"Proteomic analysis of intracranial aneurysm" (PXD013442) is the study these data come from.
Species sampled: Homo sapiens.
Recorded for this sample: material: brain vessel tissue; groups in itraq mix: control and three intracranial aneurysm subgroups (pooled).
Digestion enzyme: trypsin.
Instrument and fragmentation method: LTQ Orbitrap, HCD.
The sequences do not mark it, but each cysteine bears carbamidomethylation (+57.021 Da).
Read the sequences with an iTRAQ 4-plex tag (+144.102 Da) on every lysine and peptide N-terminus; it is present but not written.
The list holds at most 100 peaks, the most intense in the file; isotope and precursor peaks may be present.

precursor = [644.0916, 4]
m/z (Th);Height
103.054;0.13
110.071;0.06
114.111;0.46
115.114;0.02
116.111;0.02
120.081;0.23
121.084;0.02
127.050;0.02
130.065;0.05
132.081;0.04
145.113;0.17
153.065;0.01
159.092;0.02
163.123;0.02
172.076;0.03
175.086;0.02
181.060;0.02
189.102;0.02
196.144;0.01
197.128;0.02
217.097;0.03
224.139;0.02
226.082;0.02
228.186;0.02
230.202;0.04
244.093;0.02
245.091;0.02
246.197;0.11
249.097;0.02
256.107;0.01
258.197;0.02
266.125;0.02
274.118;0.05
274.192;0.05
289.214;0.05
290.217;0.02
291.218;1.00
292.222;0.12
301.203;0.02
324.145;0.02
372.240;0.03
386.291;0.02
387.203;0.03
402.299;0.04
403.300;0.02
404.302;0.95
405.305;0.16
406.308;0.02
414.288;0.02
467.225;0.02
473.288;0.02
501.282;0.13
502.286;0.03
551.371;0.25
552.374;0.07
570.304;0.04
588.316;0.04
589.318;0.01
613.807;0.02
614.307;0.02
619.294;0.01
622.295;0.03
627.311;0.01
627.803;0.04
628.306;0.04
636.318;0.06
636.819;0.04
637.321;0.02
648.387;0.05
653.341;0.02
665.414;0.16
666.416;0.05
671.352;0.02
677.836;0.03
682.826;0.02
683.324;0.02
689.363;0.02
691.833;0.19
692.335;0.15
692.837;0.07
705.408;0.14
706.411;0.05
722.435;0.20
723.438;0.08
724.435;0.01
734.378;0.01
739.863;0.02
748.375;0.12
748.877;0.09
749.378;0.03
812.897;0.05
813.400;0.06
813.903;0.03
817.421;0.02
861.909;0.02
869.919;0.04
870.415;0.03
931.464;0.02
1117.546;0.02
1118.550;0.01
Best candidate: INESTQNWHQLENIGNFIK (0.99)
Modifications: only the fixed ones
Monoisotopic mass: 2572.3278 Da
Share of listed intensity explained: 81%
Cleavages seen: 18 of 18
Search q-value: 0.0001
Order not shown by the fragments: none
Assigned peaks: 110.071 -> imm(H), 114.111 -> reporter ion, 115.114 -> reporter ion, 116.111 -> reporter ion, 120.081 -> imm(F), 121.084 -> imm(F) isotope, 159.092 -> imm(W), 226.082 -> internal NE-H2O, 230.202 -> a1, 244.093 -> internal NE, 258.197 -> b1, 266.125 -> internal HQ, 274.192 -> y1-NH3, 291.218 -> y1, 292.222 -> y1 isotope, 324.145 -> internal WH, 372.240 -> b2, 386.291 -> y2-H2O, 404.302 -> y2, 405.305 -> y2 isotope, 406.308 -> y2 2nd isotope, 473.288 -> a3, 501.282 -> b3, 502.286 -> b3 isotope, 551.371 -> y3, 552.374 -> y3 isotope, 570.304 -> b4-H2O, 588.316 -> b4, 589.318 -> b4 isotope, 619.294 -> b9-NH3^2+, 627.803 -> b9^2+, 628.306 -> b9^2+ isotope, 648.387 -> y4-NH3, 665.414 -> y4, 666.416 -> y4 isotope, 671.352 -> b5-H2O, 682.826 -> b10-H2O^2+, 683.324 -> b10-NH3^2+, 689.363 -> b5, 691.833 -> b10^2+, 692.335 -> b10^2+ isotope, 692.837 -> b10^2+ 2nd isotope, 705.408 -> y5-NH3, 706.411 -> y5-NH3 isotope, 722.435 -> y5, 723.438 -> y5 isotope, 724.435 -> y5 2nd isotope, 739.863 -> b11-NH3^2+, 748.375 -> b11^2+, 748.877 -> b11^2+ isotope, 749.378 -> b11^2+ 2nd isotope, 812.897 -> b12^2+, 813.400 -> b12^2+ isotope, 813.903 -> b12^2+ 2nd isotope, 817.421 -> b6, 869.919 -> b13^2+, 870.415 -> b13^2+ isotope, 931.464 -> b7, 1117.546 -> b8, 1118.550 -> b8 isotope